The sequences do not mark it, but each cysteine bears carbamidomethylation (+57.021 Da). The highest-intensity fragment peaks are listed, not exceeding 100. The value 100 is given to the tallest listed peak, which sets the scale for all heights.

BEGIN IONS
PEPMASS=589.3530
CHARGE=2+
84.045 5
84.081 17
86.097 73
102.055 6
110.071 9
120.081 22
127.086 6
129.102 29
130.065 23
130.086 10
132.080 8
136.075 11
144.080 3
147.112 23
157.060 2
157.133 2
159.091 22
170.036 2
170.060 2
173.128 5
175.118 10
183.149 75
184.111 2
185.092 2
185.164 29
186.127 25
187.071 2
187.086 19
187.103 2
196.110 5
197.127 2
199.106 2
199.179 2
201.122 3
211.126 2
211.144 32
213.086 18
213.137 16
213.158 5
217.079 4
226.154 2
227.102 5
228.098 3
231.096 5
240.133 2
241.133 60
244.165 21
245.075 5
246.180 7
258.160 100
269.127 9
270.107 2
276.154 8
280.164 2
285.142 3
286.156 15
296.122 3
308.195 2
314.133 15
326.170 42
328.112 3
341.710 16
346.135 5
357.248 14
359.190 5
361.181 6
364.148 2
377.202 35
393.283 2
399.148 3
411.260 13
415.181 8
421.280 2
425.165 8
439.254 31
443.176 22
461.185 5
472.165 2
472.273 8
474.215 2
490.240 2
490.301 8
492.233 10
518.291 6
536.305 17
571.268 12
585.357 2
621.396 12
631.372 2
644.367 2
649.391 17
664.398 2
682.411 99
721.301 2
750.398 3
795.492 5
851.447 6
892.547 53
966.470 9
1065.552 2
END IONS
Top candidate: WVPLPIDLPK [99%]
Modified residues: none
Formula: C59H92N12O13
Theoretical neutral mass: 1176.6907 Da
Precursor mass error: +0.6 ppm
Explained intensity: 48%
Cleavages seen: 8 of 9
Neutral mass: 1176.691 Da
Ion assignments: 84.081 is imm(K-NH3), 86.097 is imm(L/I), 129.102 is y1-H2O, 130.086 is y1-NH3, 147.112 is y1, 159.091 is imm(W), 226.154 is y2-H2O, 244.165 is y2, 258.160 is a2, 286.156 is b2, 308.195 is int(PLP), 326.170 is int(PID), 341.710 is y6^2, 357.248 is y3, 421.280 is int(PLPI), 439.254 is int(LPID), 472.273 is y4, 536.305 is int(PLPID), 585.357 is y5, 649.391 is int(PLPIDL), 664.398 is y6-H2O, 682.411 is y6, 795.492 is y7, 892.547 is y8

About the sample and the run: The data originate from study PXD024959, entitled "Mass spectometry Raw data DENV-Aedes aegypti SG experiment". The study's record names Aedes aegypti and Dengue virus. Protease for the digest: trypsin.